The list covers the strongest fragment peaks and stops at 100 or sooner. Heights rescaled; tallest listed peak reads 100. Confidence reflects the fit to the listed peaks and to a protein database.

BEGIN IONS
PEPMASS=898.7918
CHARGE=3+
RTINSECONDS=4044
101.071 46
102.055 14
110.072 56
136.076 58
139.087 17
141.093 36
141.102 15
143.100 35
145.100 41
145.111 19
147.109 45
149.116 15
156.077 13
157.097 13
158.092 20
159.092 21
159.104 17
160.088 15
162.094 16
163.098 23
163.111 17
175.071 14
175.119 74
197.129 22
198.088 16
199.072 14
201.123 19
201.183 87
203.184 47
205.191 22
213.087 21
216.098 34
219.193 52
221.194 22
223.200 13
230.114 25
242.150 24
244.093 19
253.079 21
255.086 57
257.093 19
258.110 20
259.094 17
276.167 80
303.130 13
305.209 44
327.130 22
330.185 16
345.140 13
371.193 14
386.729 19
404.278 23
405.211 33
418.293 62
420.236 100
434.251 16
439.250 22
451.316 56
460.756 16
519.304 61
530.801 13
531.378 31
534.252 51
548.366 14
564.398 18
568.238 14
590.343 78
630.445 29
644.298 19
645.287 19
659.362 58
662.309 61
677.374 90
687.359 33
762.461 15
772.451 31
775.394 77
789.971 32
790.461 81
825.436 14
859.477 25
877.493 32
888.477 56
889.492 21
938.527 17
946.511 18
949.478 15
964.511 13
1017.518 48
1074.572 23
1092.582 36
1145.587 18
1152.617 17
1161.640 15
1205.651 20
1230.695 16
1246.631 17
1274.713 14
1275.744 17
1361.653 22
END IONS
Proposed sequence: (+304.21)-DVASLSSQLQDTQELLQEETR, probability 99%
Mods: an iTRAQ 8-plex tag on the N-terminus
Formula: C105[13C]7H188N31[15N]O44
Mass error: -4.7 ppm
Intensity explained: 51%
Bonds covered: 19 of 20
From protein: Myosin-11 (MYH11, P35749)
Taxon: Homo sapiens
Neutral mass: 2693.354 Da
Peak identities:
Q immonium: 101.071
E immonium: 102.055
y1-NH3: 158.092
internal-SS: 175.071
y1: 175.119
internal-SQ-H2O: 198.088
internal-SL: 201.123
internal-SQ: 216.098
internal-TQ: 230.114
internal-QL: 242.150
internal-QD: 244.093
internal-QE: 258.110
internal-EE: 259.094
y2: 276.167
internal-SSQ: 303.130
internal-QDT-H2O: 327.130
internal-QDT: 345.140
internal-QEL: 371.193
y3: 405.211
b1: 420.236
b2: 519.304
y4: 534.252
b3: 590.343
y5-H2O: 644.298
y5-NH3: 645.287
b4-H2O: 659.362
y5: 662.309
b4: 677.374
a5: 762.461
b5-H2O: 772.451
y6: 775.394
b5: 790.461
b6-H2O: 859.477
b6: 877.493
y7: 888.477
b7-H2O: 946.511
y8: 1017.518
b8-H2O: 1074.572
b8: 1092.582
y9: 1145.587
b9: 1205.651
y10: 1246.631
y11: 1361.653

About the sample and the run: The biological material was derived from Homo sapiens. Recorded for this sample: material: uterosacral ligament connective tissue. Cleaved with trypsin. The measurements were made on Q Exactive.